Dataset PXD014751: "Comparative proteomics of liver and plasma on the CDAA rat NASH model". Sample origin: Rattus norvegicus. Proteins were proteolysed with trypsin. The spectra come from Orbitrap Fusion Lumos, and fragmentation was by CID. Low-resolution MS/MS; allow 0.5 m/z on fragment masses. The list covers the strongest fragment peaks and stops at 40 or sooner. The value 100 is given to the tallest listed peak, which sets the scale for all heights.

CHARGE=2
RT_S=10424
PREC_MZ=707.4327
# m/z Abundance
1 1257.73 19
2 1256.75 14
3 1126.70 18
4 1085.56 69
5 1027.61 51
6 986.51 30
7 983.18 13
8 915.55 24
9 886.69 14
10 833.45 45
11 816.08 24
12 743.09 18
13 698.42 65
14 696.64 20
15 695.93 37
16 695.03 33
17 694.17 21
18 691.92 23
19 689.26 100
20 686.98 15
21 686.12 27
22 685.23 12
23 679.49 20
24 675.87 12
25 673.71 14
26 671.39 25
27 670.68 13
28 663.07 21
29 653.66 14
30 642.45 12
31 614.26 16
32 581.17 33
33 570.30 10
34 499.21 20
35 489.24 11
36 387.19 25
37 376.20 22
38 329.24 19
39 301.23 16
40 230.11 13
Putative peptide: [TMT6plex]-VVAATLQDVIR, 99%
Molecular formula: C60[13C]4H113N16[15N]O18
Theoretical neutral mass: 1412.8554 Da
Cleavages seen: 7 of 10
Organism: Rattus norvegicus
Peptide ends: one end was not made by the enzyme
Interpreted peaks:
* 387.19 = y3
* 915.55 = y8
* 986.51 = y9
* 1085.56 = y10
* 329.24 = b1
* 499.21 = b3
* 570.30 = b4
* 671.39 = b5
* 1027.61 = b8
* 1126.70 = b9
* 301.23 = a1
* 698.42 = precursor-H2O^2